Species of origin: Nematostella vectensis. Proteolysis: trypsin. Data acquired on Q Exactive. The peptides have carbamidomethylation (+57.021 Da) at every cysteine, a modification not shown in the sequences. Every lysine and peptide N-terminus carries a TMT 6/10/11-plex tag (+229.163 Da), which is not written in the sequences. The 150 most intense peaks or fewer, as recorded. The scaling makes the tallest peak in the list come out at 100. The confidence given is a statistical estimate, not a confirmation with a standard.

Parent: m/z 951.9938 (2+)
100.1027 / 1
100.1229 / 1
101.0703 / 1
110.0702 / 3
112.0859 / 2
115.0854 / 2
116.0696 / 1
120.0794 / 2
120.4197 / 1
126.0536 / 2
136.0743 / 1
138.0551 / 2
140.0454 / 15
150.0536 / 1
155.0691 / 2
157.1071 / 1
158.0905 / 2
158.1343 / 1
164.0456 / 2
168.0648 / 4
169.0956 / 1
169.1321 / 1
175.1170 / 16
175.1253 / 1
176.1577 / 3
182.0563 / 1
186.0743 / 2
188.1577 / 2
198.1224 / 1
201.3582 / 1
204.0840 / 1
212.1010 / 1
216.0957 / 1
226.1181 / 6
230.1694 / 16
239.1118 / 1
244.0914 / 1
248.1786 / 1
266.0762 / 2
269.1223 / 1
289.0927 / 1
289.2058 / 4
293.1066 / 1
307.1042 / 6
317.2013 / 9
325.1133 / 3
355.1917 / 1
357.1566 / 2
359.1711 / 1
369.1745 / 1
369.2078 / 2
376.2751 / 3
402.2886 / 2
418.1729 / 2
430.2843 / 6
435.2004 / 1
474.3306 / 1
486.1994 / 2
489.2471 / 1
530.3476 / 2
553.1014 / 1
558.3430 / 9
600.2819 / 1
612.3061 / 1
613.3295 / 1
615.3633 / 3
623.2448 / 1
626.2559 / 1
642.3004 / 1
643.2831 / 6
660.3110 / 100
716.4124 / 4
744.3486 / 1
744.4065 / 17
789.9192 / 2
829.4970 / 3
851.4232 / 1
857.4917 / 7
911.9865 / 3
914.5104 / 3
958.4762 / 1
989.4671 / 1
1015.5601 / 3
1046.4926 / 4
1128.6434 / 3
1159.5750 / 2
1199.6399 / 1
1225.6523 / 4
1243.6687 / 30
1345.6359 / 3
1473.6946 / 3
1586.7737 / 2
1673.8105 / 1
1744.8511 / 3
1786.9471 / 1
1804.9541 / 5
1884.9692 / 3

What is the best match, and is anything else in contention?
SLQGEIGTLDPQMER
Probability: 99%
Other possibilities: n/a

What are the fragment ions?
175.12 y1, 435.20 y3, 660.31 y5, 989.47 y8, 1046.49 y9, 1159.58 y10, 1345.64 y12, 1473.69 y13, 1586.77 y14, 317.20 b1, 430.28 b2, 558.34 b3, 615.36 b4, 744.41 b5, 857.49 b6, 914.51 b7, 1015.56 b8, 1128.64 b9, 1243.67 b10, 157.11 y1-H2O, 158.09 y1-NH3, 418.17 y3-NH3, 642.30 y5-H2O, 643.28 y5-NH3, 1225.65 b10-H2O, 289.21 a1, 402.29 a2, 530.35 a3, 716.41 a5, 829.50 a6, 198.12 int(PQ-CO), 226.12 int(PQ), 357.16 int(PQM), 486.20 int(PQME), 101.07 imm Q, 112.09 imm R-NH3, 230.17 tag ion

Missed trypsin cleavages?
Zero.

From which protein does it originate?
dynamin GTPase (NEMVEDRAFT_v1g204316, A7RZ55), residues 138 to 152.

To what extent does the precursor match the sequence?
Taking 951.9933 as the calculated m/z, the error equals +0.6 ppm.